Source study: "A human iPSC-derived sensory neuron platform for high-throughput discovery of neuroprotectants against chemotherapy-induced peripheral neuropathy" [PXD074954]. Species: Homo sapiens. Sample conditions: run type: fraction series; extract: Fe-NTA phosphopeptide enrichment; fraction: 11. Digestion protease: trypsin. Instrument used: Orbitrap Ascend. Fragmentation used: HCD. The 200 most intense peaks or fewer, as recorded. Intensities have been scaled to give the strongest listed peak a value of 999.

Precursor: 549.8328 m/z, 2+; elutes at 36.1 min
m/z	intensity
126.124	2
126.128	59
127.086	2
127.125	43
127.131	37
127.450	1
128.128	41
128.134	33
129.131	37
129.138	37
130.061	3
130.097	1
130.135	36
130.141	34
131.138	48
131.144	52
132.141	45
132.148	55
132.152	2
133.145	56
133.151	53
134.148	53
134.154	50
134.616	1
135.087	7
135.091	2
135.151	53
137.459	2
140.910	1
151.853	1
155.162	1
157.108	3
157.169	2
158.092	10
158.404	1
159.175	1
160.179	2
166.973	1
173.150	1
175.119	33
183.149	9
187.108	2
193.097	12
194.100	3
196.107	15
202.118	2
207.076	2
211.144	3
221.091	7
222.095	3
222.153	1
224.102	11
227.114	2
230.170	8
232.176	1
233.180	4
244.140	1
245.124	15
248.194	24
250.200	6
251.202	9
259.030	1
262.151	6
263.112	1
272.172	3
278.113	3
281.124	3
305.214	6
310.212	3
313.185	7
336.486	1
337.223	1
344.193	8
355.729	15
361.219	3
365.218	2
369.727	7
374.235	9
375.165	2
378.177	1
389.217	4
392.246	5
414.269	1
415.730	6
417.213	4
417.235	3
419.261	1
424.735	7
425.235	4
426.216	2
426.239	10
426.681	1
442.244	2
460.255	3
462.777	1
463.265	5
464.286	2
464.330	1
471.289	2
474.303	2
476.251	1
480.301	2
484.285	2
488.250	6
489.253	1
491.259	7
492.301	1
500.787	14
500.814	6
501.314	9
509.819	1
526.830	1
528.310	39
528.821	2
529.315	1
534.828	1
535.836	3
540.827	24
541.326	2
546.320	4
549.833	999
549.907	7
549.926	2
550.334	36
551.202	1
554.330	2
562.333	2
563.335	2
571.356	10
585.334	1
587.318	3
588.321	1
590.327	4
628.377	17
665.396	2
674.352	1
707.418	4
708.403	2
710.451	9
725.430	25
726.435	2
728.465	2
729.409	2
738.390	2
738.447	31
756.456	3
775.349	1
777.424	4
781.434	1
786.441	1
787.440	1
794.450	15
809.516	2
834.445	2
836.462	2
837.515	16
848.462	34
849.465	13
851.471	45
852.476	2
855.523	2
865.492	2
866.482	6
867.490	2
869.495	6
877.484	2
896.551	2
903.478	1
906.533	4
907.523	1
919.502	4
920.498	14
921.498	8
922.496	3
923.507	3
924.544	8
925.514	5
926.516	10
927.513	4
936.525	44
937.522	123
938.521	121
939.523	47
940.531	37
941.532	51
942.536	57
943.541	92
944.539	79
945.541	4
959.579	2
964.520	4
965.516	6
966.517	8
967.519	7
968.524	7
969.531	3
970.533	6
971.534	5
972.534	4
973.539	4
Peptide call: (tmtpro)-S(-h2o)PGPIVSR (90%)
Molecular formula: C43[13C]7H84N12[15N]2O13
Theoretical neutral mass: 1097.6518 Da
Share of listed intensity explained: 63%
Bond coverage: 7 of 7
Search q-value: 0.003
Organism: Homo sapiens
Observed mass: 1097.651 Da
What each peak is: p(2+) at 549.833 | tag reporter at 126.128 | tag reporter at 133.145 | tag reporter at 132.148 | tag reporter at 134.148 | tag reporter at 133.151 | tag reporter at 135.151 | tag reporter at 131.144 | tag reporter at 134.154 | tag reporter at 131.138 | tag reporter at 132.141 | tag reporter at 127.125 | tag reporter at 128.128 | b3 at 528.310 | tag reporter at 127.131 | tag reporter at 129.131 | tag reporter at 129.138 | p(2+) 13C at 550.334 | tag reporter at 130.135 | tag reporter at 130.141 | tag reporter at 128.134 | y1 at 175.119 | b5 at 738.447 | y7 at 725.430 | p-18(2+) at 540.827 | y6 at 628.377 | b6 at 837.515 | y2-17 at 245.124 | y1-17 at 158.092 | y5 at 571.356 | b1 at 374.235 | a5 at 710.451 | b7 at 924.544 | y3-17 at 344.193 | y2 at 262.151 | tag ion at 305.214 | b7-18 at 906.533 | y7-18 at 707.418 | y3 at 361.219 | y1-18 at 157.108 | internal PIV at 310.212 | tag reporter at 126.124 | a6 at 809.516 | internal PGPIV at 464.286 | tag reporter at 132.152 | p-18(2+) 13C at 541.326 | y7 13C at 726.435 | a7 at 896.551 | y7-17 at 708.403 | y4 at 474.303 | b2 at 471.289 | internal PGPI at 365.218 | y5-17 at 554.330 | y2-18 at 244.140 | b3 13C at 529.315